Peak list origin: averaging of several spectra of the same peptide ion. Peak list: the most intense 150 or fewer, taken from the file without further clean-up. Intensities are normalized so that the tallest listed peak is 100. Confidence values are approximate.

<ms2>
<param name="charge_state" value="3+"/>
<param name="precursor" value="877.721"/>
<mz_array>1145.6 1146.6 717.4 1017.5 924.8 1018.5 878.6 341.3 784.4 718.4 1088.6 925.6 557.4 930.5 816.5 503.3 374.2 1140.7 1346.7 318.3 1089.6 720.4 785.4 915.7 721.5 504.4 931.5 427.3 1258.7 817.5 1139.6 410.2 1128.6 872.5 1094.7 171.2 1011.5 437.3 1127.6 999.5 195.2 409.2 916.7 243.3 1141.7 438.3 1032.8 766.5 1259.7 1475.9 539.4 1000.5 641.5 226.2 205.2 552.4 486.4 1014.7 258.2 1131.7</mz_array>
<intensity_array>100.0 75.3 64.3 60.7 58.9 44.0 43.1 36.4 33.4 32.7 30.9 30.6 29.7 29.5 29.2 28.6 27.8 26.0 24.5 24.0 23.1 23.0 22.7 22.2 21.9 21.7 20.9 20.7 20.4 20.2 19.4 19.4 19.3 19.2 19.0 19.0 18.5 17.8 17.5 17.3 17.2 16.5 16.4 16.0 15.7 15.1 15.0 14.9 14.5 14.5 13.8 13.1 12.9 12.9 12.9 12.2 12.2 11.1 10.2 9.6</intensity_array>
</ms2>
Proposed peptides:
* LGFFDGM[Oxidation]PEFESLGASNVC[Carbamidomethyl]TDGHK | 99%
Modified residues: oxidation on M7 and carbamidomethylation on C19
Chemical formula: C114H167N29O39S2
Share of listed intensity explained: 59%
Stretches of unproven order: L1-F3, F4-M7, P8-S12, T20-D21, G22-K24
Marked peaks: 1145.6 is y11, 1146.6 is y11+i, 717.4 is y6, 1017.5 is y9, 924.8 is y17^2, 1018.5 is y9+i, 341.3 is y3, 784.4 is b7, 718.4 is y6+i, 1088.6 is y10, 557.4 is y5, 930.5 is y8, 816.5 is y7, 318.3 is b3, 1089.6 is y10+i, 915.7 is y17-18^2, 931.5 is y8+i, 1258.7 is y12, 1139.6 is b10-18, 1128.6 is y11-17, 171.2 is b2 or y3^2, 437.3 is a4, 1127.6 is y11-18, 999.5 is y9-18, 766.5 is b7-18, 539.4 is y5-18, 552.4 is a5

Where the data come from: organism=Zea mays. The peptide ions were fragmented by HCD. Fragment m/z values are accurate only to about 0.5.